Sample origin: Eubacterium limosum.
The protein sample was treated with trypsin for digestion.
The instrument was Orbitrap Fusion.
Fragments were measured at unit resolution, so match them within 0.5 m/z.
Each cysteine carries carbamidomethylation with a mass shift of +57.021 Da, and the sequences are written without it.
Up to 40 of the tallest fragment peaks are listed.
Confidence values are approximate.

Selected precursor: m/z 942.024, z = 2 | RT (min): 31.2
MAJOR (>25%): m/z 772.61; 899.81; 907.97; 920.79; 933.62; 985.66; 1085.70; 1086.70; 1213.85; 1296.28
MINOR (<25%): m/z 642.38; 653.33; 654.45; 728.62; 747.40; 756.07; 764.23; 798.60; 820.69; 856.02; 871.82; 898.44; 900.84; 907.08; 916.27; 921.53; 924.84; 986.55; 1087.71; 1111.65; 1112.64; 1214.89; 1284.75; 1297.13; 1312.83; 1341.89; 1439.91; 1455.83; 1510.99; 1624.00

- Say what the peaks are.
  772.61 (y7), 1085.70 (y10), 1213.85 (y11), 1284.75 (y12), 1341.89 (y13), 1455.83 (y14), 728.62 (y14++), 764.23 (y15++), 820.69 (y16++), 798.60 (b8), 1111.65 (b11), 1439.91 (b14), 1510.99 (b15), 1624.00 (b16), 653.33 (b7-NH3), 642.38 (a7), 654.45 (b7-NH3 13C), 1086.70 (y10 13C), 1214.89 (y11 13C)

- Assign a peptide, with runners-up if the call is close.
  GWLANGAKPTDTVQALLK - 0.99

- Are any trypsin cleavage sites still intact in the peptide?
  None were missed.

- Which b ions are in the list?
  b8, b11, b14, b15 and b16.